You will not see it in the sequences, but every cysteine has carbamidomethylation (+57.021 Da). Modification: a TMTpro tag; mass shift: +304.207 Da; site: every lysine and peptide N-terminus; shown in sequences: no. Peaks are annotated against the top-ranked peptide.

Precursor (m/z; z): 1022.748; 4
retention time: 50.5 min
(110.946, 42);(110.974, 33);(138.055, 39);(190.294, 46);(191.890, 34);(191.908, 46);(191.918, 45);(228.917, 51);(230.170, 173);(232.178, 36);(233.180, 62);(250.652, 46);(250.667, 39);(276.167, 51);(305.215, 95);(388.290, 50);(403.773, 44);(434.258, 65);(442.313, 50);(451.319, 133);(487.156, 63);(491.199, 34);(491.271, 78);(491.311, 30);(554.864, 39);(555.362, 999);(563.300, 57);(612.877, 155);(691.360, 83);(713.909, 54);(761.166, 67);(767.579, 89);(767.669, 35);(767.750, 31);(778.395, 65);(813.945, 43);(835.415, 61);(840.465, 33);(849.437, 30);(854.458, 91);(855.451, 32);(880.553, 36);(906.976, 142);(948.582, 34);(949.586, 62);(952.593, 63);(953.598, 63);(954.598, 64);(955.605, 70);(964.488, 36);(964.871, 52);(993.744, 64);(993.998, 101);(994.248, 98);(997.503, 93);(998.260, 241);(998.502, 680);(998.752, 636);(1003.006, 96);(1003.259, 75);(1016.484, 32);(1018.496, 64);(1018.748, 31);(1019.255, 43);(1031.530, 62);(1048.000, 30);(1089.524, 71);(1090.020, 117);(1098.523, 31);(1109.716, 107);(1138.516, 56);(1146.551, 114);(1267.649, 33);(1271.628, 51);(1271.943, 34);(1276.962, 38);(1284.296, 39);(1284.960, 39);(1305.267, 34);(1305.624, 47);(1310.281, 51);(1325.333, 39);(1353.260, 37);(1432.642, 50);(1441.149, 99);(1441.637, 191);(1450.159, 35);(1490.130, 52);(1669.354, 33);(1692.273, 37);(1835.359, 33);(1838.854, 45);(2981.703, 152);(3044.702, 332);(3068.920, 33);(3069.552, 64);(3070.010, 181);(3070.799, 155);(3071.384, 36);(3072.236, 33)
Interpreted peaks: y1 +K (451.319); y2(2+) +K (442.313); y4 +PE (1109.716); y4(2+) (555.362); y5(2+) +D (612.877); y7(2+) +SD (713.909); y9(2+) +AE (813.945); y11(2+) +GE (906.976); y12(2+) +D (964.488); y13(2+) +S[Phospho] (1048.000); b1 +E (434.258); b2 +E (563.300); b3 +Q (691.360); b4 +S (778.395); b5 +G (835.415); b7 +PV (1031.530); b8 +D (1146.551); b10(2+) +EK (854.458); b13(2+) +GND (997.503); b15(2+) +S[Phospho]D (1138.516); b22(2+) (1490.130); b15-98(2+) (1089.524); b22-98(2+) (1441.149); precursor-98(4+) (998.260); precursor-17(4+) (1018.496); cleaved tag (305.215); precursor-98(4+) 13C (998.502); precursor-98(4+) 13C2 (998.752); precursor-17(4+) 13C (1018.748); b15-98(2+) 13C (1090.020)
Shortlist:
  EEQSGPVDEKGNDS[Phospho]DGEAESDDPEKK (confidence 99%)
PTMs: phosphorylation on S14 | Molecular formula: C142[13C]28H272N35[15N]8O69P | Calculated monoisotopic mass: 4086.9537 Da | Share of listed intensity explained: 52% | Bonds covered: 17 of 25 | Source protein: Vacuolar protein sorting-associated protein 4B (Vps4b, P46467)

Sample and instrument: Source organism: Mus musculus. Sample conditions: material: whole brain; time: postnatal day 21; extract: phosphopeptide immunoaffinity enrichment. Digest: trypsin. Setup: Orbitrap Fusion, HCD.